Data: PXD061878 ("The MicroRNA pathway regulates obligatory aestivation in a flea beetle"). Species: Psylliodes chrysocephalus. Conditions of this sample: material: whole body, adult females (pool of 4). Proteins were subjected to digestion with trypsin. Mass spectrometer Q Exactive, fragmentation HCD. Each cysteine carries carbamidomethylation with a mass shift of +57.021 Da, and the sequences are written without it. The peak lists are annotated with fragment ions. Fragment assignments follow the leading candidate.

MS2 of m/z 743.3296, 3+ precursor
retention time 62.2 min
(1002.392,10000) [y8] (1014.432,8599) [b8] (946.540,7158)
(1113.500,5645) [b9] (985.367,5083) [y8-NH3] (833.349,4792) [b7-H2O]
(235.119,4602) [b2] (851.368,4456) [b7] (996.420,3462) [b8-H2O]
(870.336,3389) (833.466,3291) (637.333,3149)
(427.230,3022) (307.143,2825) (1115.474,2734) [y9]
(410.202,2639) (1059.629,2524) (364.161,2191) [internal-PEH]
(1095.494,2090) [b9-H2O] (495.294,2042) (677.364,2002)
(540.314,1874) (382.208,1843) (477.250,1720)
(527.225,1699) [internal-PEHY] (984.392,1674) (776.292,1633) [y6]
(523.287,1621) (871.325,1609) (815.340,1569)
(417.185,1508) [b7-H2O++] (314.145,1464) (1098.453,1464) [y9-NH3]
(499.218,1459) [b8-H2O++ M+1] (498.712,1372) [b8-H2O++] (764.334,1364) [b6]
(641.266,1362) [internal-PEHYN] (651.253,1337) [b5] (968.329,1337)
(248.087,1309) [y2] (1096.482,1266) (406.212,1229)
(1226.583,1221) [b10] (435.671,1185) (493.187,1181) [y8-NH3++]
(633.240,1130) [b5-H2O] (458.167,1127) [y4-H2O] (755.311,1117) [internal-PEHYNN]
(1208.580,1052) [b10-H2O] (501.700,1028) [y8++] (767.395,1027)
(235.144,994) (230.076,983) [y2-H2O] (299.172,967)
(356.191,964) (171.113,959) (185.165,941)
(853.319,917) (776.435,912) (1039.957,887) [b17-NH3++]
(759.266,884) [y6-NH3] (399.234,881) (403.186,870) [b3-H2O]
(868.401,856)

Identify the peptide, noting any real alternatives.
HPWDDISYVLPEHYNNDN
Match confidence: almost certain, 99%

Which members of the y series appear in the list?
y2, y6, y8 and y9.

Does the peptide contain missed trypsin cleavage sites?
Missed sites: 0.

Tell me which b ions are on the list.
b2, b5, b6, b7, b8, b9 and b10.